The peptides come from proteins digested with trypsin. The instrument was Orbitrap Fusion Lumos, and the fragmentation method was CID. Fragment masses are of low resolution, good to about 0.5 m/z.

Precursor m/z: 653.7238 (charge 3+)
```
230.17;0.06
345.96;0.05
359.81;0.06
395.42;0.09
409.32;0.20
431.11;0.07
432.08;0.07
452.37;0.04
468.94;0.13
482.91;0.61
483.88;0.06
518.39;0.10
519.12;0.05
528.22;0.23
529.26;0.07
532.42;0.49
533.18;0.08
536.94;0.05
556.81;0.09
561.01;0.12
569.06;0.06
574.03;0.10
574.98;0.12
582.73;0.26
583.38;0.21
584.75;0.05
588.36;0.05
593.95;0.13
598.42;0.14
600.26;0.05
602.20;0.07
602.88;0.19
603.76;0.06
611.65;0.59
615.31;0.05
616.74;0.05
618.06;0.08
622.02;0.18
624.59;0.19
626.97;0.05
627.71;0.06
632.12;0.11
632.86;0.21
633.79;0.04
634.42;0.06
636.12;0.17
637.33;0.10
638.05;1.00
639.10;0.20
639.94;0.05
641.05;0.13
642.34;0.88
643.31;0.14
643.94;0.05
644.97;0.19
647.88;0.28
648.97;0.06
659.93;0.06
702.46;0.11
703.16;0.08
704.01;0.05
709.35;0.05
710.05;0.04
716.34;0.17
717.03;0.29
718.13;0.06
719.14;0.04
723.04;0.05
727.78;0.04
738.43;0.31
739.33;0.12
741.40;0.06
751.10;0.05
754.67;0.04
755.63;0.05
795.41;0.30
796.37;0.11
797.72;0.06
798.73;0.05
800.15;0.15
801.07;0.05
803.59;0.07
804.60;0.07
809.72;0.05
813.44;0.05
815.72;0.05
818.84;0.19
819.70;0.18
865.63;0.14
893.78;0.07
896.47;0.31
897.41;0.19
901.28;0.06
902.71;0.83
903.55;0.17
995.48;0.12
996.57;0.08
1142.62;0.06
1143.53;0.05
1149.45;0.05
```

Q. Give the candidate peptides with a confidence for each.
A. [+229.1629]-MK[+229.1629]VFVTGPLPAQGR
P(correct): 99%

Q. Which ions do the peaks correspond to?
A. {"431.11": "y4", "528.22": "y5 +P", "738.43": "y7 +PL", "795.41": "y8 +G", "896.47": "y9 +T", "995.48": "y10 +V", "1142.62": "y11 +F", "800.15": "y13²⁺ +K[+229.1629]V", "409.32": "b3²⁺ +[+229.1629]-MK[+229.1629]V", "482.91": "b4²⁺ +F", "532.42": "b5²⁺ +V", "611.65": "b7²⁺ +TG", "659.93": "b8²⁺ +P", "716.34": "b9²⁺ +L", "647.88": "prec-H2O³⁺", "529.26": "y5 13C", "739.33": "y7 13C", "796.37": "y8 13C", "897.41": "y9 13C", "996.57": "y10 13C", "1143.53": "y11 13C"}